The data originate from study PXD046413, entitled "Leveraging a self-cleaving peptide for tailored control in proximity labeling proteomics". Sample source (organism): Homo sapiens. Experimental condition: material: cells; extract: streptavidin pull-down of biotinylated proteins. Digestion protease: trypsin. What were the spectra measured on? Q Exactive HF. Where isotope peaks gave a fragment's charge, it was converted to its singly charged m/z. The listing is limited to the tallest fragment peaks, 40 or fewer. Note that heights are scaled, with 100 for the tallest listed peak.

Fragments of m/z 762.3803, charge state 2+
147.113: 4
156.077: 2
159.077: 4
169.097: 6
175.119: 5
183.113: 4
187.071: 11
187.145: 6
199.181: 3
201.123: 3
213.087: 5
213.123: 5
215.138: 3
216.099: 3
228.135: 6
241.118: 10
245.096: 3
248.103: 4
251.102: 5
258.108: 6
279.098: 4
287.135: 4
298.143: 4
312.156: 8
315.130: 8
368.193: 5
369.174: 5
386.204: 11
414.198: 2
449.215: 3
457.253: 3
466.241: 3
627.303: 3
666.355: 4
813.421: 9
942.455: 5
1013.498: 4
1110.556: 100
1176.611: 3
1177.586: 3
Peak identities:
175.119  y1
466.241  y3
666.355  y5
813.421  y6
1013.498  y8
1110.556  y9
187.071  b2
258.108  b3
315.130  b4
414.198  b5
449.215  y3-NH3
159.077  a2
287.135  a4
386.204  a5
169.097  PA internal
183.113  SI-H2O internal
201.123  SI internal
228.135  AGV internal
ID: GEAGVPAEFSIW(+3.99)TR (prob. 0.90)
Formula: C68H102N18O22
Calculated mass: 1522.7416 Da
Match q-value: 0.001
Neutral mass: 1522.746 Da
Order not shown by the fragments: G1-E2, A7-E8, S10-I11, W12-T13